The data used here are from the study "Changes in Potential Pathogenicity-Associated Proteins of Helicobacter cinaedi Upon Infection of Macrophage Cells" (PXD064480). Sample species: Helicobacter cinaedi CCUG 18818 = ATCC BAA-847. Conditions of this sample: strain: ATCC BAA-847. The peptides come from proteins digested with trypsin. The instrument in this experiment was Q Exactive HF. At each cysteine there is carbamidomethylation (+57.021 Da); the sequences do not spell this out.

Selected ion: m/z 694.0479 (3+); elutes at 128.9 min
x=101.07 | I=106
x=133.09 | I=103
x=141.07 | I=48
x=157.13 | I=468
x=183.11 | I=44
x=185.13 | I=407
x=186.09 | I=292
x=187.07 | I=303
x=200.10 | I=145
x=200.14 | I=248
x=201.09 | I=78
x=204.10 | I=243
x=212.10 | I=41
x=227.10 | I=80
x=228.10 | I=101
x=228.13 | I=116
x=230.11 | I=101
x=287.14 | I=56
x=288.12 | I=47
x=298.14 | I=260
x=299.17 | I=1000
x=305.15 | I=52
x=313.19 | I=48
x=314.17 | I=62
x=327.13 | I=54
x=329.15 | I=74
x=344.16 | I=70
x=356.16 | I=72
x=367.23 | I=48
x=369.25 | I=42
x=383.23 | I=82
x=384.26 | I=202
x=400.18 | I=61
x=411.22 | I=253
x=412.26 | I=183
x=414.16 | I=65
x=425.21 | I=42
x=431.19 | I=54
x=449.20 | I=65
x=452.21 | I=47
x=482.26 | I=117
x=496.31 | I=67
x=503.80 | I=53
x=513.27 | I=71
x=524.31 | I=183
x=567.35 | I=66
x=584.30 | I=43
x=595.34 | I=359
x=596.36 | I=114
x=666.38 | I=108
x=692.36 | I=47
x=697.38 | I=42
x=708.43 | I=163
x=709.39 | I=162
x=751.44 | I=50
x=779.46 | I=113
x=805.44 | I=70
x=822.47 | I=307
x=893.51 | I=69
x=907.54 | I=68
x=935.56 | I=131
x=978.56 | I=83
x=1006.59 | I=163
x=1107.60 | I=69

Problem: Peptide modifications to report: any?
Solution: No, nothing to report.

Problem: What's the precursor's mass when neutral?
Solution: First m/z − 1.00728, then × 3: 2079.122 Da.

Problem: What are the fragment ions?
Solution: 101.07 imm Q; 157.13 a2; 185.13 b2; 186.09 y2-H2O; 187.07 y2-NH3; 200.10 int. AQ; 200.14 int. LN-CO; 201.09 int. EA; 204.10 y2; 212.10 int. TQ-H2O; 227.10 int. PE; 228.13 int. LN; 230.11 int. TQ; 287.14 y3-H2O; 288.12 y3-NH3; 298.14 int. PEA; 299.17 b3; 305.15 y3; 313.19 int. LAQ; 314.17 int. EAL; 329.15 int. QAE; 344.16 y4-H2O; 369.25 int. ALIA; 400.18 int. AQAE; 411.22 int. IPEA; 412.26 b4; 431.19 y5-H2O; 449.20 y5; 524.31 int. PEALI; 595.34 int. PEALIA; 692.36 b7-NH3; 709.39 b7; 805.44 b8-NH3; 822.47 b8; 935.56 b9; 1006.59 b10

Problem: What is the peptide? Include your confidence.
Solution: ALNIPEALIALAQAELSGTQG 99%

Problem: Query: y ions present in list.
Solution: y2, y3 and y5.

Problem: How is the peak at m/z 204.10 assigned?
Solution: It is y2 at m/z 204.10: the last 2 residues (QG), charge 1+.

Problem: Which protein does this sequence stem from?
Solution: Uncharacterized protein (HCBAA847_2128, A0AAI8QI13), residues 321 to 341.

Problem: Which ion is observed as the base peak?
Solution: m/z 299.17 is identified as b3, representing the first 3 residues (ALN), charge 1+.